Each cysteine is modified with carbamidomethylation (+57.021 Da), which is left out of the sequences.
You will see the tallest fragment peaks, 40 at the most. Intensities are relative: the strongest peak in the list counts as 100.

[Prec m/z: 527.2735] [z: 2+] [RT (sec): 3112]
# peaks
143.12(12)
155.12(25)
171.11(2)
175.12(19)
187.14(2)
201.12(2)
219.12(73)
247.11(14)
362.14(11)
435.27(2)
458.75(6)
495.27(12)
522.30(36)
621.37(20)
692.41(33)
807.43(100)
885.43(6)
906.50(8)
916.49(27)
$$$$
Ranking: {"M[+15.9949]VDAVSFLR": "confident"}
Modifications: oxidation on M1 | Formula: C46H76N12O14S | Precursor mass error: -0.0 ppm | Matched intensity: 83% | Bond coverage: 7 of 8 | Order taken from the database: F7-L8
What each peak is:
* 143.12 = int. AV-28
* 171.11 = int. AV
* 175.12 = y1
* 219.12 = a2
* 247.11 = b2
* 362.14 = b3
* 435.27 = y3
* 495.27 = precursor-64^2+
* 522.30 = y4
* 621.37 = y5
* 692.41 = y6
* 807.43 = y7
* 906.50 = y8

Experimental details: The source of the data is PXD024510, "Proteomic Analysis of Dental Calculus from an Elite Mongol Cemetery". Experimental condition: organism: Homo sapiens; material: dental calculus (archaeological); extract: SP3 protein extraction, trypsin digest. Digestion enzyme: trypsin. MS instrument: Q Exactive.